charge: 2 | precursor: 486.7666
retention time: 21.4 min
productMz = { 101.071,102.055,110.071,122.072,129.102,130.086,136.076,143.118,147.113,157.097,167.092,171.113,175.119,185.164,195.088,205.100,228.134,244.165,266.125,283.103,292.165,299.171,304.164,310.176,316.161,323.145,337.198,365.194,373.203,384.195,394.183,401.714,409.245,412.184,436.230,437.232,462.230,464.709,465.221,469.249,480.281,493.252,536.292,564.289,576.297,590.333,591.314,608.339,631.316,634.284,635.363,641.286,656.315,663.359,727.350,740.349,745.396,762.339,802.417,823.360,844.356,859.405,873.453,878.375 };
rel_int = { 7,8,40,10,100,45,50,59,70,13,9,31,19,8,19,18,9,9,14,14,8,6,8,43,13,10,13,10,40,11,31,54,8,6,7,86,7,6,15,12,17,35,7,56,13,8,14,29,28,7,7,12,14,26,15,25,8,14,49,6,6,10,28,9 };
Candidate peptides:
#1 VAGHQAVYK (confidence 0.99)
Formula: C44H69N13O12; Precursor mass error: -0.2 ppm; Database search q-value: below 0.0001; From protein: Transmembrane protein 236 (Tmem236, A2ARJ3); Location: 247-255; Protein's organism: Mus musculus; Measured neutral mass: 971.519 Da; Residues the ladder does not order: none
Annotation:
immonium Q	101.07
immonium H	110.07
y1-H2O	129.10
y1-NH3	130.09
immonium Y	136.08
a2	143.12
y1	147.11
int GH-CO	167.09
b2	171.11
int GH	195.09
b3	228.13
int HQ	266.13
y2-H2O	292.17
int QAV	299.17
y2	310.18
int GHQ	323.15
a4	337.20
b4	365.19
y6^2	373.20
int AGHQ	394.18
y7^2	401.71
y3	409.25
int HQAV	436.23
y8^2	437.23
y4	480.28
b5	493.25
a6	536.29
b6	564.29
y5-NH3	591.31
y5	608.34
a7	635.36
b7	663.36
y6	745.40
y7	802.42
y8	873.45

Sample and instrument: The sample is from Mus musculus. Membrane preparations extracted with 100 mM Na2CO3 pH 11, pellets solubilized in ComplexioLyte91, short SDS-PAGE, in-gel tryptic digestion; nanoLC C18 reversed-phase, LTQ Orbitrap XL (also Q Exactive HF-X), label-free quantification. Recorded for this sample: genotype: wild type; material: intestine; extract: integral membrane fraction (carbonate-extracted); time: adult. The protease used was trypsin.